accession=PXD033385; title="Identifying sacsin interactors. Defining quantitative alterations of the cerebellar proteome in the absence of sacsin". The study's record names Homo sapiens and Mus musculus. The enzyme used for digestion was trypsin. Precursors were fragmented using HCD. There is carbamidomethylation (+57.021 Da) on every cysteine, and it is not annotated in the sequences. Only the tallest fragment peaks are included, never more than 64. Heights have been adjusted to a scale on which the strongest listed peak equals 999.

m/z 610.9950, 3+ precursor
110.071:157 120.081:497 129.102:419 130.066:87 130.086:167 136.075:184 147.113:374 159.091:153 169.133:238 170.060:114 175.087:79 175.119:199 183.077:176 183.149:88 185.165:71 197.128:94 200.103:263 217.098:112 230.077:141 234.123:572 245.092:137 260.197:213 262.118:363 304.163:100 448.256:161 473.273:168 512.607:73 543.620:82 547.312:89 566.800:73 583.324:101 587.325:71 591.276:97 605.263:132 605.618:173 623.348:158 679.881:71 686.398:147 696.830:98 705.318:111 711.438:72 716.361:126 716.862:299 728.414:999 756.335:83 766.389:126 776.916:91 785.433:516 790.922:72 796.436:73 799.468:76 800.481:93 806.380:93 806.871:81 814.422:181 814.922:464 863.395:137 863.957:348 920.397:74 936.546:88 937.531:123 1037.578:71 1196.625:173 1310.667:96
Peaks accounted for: 147.113 [y1 +K], 260.197 [y2 +L], 547.312 [y5 +TGE], 566.800 [y10++], 623.348 [y11++ +I], 679.881 [y12++ +I], 728.414 [y13++ +P], 785.433 [y14++ +N], 262.118 [b2 +NF], 129.102 [y1-H2O], 130.086 [y1-NH3], 776.916 [y14-NH3++], 245.092 [b2-NH3], 234.123 [a2], 120.081 [F immonium]
Proposed peptide: NFNPIISRNDITGELK
Certainty: almost certain, 99%
Modifications: none | Theoretical neutral mass: 1829.9636 Da | Matched intensity: 42% | Protein: NAD(P)H dehydrogenase [quinone] 1 (Nqo1, Q64669) | Species: Mus musculus | Residues whose order the peaks leave open: N1-F2, S7-I11, T12-E14